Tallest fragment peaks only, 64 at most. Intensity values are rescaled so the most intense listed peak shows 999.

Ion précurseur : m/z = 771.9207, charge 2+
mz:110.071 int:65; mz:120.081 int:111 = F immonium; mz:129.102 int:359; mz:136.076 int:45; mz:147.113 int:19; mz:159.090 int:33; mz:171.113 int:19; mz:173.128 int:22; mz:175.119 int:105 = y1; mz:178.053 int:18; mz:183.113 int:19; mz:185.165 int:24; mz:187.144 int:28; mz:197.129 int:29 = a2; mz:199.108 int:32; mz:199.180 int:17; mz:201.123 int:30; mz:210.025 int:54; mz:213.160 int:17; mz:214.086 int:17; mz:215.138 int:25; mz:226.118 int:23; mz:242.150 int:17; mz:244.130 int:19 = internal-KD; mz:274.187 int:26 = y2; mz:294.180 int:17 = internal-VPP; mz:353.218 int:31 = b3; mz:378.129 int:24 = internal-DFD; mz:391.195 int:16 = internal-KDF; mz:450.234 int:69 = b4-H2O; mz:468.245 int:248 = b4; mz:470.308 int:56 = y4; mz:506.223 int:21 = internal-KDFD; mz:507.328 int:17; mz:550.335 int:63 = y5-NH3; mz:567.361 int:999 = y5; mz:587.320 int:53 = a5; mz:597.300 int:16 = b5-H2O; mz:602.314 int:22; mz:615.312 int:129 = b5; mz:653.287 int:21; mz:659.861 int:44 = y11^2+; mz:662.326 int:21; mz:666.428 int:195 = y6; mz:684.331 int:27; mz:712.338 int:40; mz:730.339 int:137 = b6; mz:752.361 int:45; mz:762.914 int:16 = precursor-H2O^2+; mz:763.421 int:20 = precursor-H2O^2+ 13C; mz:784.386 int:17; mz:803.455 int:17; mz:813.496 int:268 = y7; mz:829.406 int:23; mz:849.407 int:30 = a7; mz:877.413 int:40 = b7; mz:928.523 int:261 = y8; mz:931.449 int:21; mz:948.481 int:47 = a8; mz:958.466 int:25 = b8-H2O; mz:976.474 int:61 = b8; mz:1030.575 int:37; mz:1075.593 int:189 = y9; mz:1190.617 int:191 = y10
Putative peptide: [-17.0265]-QLKDFDFVPPVVR
Certainty: near certain
Competing matches: none
Modifications: cyclisation to pyroglutamate on the N-terminus
Elemental formula: C74H111N17O19
Theoretical neutral mass: 1541.8242 Da
Bonds covered: 10 of 12
Taxon: Homo sapiens

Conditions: The biological material was derived from Homo sapiens. Sample details: material: lung tissue; clinical group: adjacent non-malignant lung tissue; method: nanoLC-MS/MS, Q Exactive Plus, data-dependent, label-free. The technique used to fragment the peptides was HCD.